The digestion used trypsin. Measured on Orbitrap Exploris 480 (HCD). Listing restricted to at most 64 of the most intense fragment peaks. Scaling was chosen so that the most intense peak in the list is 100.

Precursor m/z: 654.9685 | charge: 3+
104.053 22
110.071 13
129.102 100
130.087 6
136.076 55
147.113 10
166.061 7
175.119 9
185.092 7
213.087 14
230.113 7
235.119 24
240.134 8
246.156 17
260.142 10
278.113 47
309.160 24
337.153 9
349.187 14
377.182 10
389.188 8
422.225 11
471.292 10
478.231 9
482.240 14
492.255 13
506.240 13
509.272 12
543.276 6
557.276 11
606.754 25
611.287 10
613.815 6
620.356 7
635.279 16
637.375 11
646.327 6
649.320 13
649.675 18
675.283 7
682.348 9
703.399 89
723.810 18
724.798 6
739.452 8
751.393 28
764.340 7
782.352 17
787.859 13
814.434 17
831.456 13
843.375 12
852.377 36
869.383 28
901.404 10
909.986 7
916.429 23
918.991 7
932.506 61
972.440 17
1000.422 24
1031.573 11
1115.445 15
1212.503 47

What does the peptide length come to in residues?
16 residues long.

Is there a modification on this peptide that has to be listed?
None.

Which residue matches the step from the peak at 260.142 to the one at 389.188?
gap=129.046; residue=glutamate (E); residue mass=129.043

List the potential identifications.
MKEKPHPDMSFEMEAR
Confidence: confident, 99%
Lower-ranked matches: none in contention

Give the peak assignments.
1212.50 -> y_10; 852.38 -> y_14++; 869.38 -> y_7; 751.39 -> b_6; 606.75 -> y_10++; 1000.42 -> y_8; 916.43 -> y_15++; 104.05 -> M immonium; 723.81 -> y_12++; 246.16 -> y_2; 782.35 -> y_6; 635.28 -> y_5; 1115.45 -> y_9; 482.24 -> b_8++; 110.07 -> H immonium; 787.86 -> y_13++; 492.26 -> internal EKPH; 506.24 -> y_4; 843.38 -> y_14-H2O++; 260.14 -> b_2; 611.29 -> y_15+++; 175.12 -> y_1; 389.19 -> b_3; 675.28 -> y_11++; 764.34 -> y_6-H2O
Probably co-isolated: GGYVTQPLASTSK (2+), giving 147.11 -> y_1; 278.11 -> b_3; 377.18 -> b_4; 422.23 -> y_4; 478.23 -> b_5; 703.40 -> y_7; 831.46 -> y_8; 932.51 -> y_9; 1031.57 -> y_10